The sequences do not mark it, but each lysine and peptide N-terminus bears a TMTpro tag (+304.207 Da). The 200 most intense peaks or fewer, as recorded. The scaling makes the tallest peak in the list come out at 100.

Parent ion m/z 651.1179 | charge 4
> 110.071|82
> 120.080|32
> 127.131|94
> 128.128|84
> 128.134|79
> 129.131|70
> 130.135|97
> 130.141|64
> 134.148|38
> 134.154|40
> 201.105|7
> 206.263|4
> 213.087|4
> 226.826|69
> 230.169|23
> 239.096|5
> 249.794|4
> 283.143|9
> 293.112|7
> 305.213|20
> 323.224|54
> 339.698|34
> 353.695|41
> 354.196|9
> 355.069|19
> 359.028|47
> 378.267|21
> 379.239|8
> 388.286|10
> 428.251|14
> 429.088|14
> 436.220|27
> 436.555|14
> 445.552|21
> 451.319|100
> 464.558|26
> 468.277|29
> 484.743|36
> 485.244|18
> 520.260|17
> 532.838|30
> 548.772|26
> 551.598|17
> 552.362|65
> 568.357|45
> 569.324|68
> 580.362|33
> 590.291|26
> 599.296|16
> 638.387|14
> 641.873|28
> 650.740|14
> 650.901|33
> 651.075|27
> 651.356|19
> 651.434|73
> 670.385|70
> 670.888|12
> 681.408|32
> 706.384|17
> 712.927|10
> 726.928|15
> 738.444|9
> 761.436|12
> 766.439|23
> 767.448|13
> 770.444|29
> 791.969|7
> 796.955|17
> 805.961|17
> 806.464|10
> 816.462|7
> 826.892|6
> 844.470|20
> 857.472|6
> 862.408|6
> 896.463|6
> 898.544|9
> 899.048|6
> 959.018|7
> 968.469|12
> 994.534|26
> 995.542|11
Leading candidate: VKGGNAM[Oxidation]GLSAFYETK (firm, 99%)
Modifications: oxidation on M7
Mass error: -1.1 ppm
Bond coverage: 11 of 15
Protein: Uncharacterized protein (Bd0674, Q6MQ13)
Measured neutral mass: 2600.442 Da
Peak annotations: 120.08 [imm(F)] | 127.13 [reporter ion] | 128.13 [reporter ion] | 128.13 [reporter ion] | 129.13 [reporter ion] | 130.14 [reporter ion] | 130.14 [reporter ion] | 134.15 [reporter ion] | 134.15 [reporter ion] | 305.21 [whole tag] | 451.32 [y1] | 532.84 [b5^2] | 552.36 [y2] | 568.36 [b6^2] | 641.87 [b7^2] | 670.39 [b8^2] | 670.89 [b8^2 isotope] | 681.41 [y3] | 726.93 [b9^2] | 761.44 [b10-H2O^2] | 770.44 [b10^2] | 796.96 [b11-H2O^2] | 805.96 [b11^2] | 806.46 [b11^2 isotope] | 844.47 [y4]

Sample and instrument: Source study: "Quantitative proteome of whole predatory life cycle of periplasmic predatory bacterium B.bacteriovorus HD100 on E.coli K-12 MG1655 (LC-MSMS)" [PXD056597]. Sample species: Bdellovibrio bacteriovorus HD100. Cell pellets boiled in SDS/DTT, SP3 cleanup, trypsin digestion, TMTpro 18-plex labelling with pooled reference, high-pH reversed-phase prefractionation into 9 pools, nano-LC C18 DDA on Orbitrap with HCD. Recorded for this sample: strain: HD100 and K-12 MG1655; material: cell pellet; genotype: wild type; medium: Ca/HEPES buffer. The proteins underwent trypsin digestion. Acquired on Orbitrap Fusion Lumos.